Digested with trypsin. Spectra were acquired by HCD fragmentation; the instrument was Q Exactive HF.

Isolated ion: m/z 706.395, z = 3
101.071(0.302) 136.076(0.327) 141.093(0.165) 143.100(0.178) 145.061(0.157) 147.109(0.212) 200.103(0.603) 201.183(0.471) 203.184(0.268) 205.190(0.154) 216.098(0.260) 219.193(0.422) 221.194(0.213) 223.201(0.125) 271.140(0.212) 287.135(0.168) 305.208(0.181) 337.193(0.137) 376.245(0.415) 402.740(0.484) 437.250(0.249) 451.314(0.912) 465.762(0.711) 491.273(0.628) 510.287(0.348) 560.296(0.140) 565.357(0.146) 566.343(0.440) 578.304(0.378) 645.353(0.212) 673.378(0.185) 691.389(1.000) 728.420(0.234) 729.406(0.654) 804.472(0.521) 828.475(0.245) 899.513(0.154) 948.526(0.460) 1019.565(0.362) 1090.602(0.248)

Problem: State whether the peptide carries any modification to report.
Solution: Yes. On the peptide: an iTRAQ 8-plex tag on the N-terminus, deamidation on N2, deamidation on N14 and an iTRAQ 8-plex tag on K15.

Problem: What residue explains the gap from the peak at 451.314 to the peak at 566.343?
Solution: The interval measures 115.029 and matches asparagine (N) with deamidation, residue mass 115.027.

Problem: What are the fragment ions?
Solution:
101.071,immonium Q
136.076,immonium Y
145.061,int(SG)
200.103,int(AQ)
216.098,int(SGA)
271.140,int(AAQ)
287.135,int(SGAA)
376.245,b(1)
451.314,y(1)
491.273,b(2)
560.296,b(3)-H2O
566.343,y(2)
578.304,b(3)
673.378,b(4)-H2O
691.389,b(4)
729.406,y(3)
804.472,b(5)
828.475,y(4)
899.513,y(5)
948.526,b(7)
1019.565,b(8)
1090.602,b(9)

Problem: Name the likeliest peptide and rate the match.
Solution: [+304.2054]-AN[+0.9840]SLISGAAQAVYN[+0.9840]K[+304.2054] - 0.99